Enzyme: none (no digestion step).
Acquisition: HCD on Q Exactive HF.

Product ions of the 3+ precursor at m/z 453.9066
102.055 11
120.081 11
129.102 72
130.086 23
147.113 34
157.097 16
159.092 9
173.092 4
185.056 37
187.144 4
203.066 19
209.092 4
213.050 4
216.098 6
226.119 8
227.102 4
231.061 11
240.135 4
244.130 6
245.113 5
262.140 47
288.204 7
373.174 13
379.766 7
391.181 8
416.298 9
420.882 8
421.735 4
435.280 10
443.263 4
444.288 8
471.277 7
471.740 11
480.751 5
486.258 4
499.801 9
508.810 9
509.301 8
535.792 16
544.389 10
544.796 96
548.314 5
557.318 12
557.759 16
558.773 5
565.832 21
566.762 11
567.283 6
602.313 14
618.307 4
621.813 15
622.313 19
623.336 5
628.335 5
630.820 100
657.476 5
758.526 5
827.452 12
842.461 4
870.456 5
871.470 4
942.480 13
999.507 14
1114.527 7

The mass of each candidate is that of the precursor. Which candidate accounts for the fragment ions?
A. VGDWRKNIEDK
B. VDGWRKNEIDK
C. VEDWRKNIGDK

Option A. Series b and y, matched ions: 8 for A, 5 for B and 3 for C.

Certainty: 99%
Explained peaks: 630.820 is y10++, 544.796 is y8++, 129.102 is a2, 262.140 is y2, 147.113 is y1, 130.086 is y1-NH3, 622.313 is y10-NH3++, 157.097 is b2, 535.792 is y8-H2O++, 621.813 is y10-H2O++, 602.313 is y9++, 373.174 is y3-H2O, 102.055 is immonium E, 159.092 is immonium W, 391.181 is y3, 420.882 is y10+++, 244.130 is a3, 245.113 is y2-NH3, 618.307 is y5, 486.258 is y4-H2O